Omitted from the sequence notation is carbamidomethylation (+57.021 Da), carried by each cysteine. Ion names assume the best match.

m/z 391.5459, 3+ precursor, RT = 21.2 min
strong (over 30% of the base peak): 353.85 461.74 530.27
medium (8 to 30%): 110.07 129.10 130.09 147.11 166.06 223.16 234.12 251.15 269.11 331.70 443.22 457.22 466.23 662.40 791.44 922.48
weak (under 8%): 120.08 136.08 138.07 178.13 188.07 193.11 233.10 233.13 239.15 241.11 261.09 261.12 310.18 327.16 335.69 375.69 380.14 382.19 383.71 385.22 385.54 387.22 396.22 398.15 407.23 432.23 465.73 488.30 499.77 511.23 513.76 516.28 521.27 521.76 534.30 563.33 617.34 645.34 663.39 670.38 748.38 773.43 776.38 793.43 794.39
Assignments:
y1 +K: 147.11
y2 +Y: 310.18
y3 +P: 407.23
y4 +R: 563.33
y5 +V: 662.40
y5(2+): 331.70
y6 +E: 791.44
y6(2+): 396.22
y7 +M: 922.48
y7(2+): 461.74
y8(2+) +H: 530.27
y8(3+): 353.85
b2 +IH: 251.15
b3 +M: 382.19
b4 +E: 511.23
b6(2+) +VR: 383.71
b7(2+) +P: 432.23
b8(2+) +Y: 513.76
y1-H2O: 129.10
y1-NH3: 130.09
y6-H2O: 773.43
y6-H2O(2+): 387.22
y8-H2O(2+): 521.27
y8-NH3(2+): 521.76
a2: 223.16
p-H2O(3+): 385.54
int(ME-CO): 233.10
int(PY-CO): 233.13
int(HM-CO): 241.11
int(ME): 261.09
int(PY): 261.12
int(HM): 269.11
int(HME-H2O): 380.14
int(EVR): 385.22
int(HME): 398.15
imm H: 110.07
imm Y: 136.08
Sequences that fit:
1) IHMEVRPYK: 99%
Modifications: none; Explained intensity: 75%; Precursor neutral mass: 1171.616 Da

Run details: Experimental condition: run type: standard. Spectra were acquired by HCD fragmentation. Source: synthetic peptides.